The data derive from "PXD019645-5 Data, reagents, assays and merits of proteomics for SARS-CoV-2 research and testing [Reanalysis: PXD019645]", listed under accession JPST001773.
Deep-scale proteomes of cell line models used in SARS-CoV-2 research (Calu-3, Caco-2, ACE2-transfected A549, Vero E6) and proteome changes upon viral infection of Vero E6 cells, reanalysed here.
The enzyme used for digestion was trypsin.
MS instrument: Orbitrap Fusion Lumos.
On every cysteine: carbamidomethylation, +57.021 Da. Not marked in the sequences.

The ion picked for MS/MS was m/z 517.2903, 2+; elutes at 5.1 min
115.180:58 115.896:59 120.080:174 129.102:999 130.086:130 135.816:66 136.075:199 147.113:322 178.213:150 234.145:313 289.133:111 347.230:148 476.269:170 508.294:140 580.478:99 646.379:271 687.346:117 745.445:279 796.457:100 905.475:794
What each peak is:
| m/z | ion |
|---|---|
| 147.113 | y1 |
| 234.145 | y2 |
| 347.230 | y3 |
| 476.269 | y4 |
| 646.379 | y6 |
| 745.445 | y7 |
| 905.475 | y8 |
| 289.133 | b2 |
| 687.346 | b6 |
| 129.102 | y1-18 |
| 130.086 | y1-17 |
Possible identities:
* KCVGLELSK (prob. 99%)
Mass error: +2.2 ppm; Bonds covered: 7 of 8; Measured neutral mass: 1032.566 Da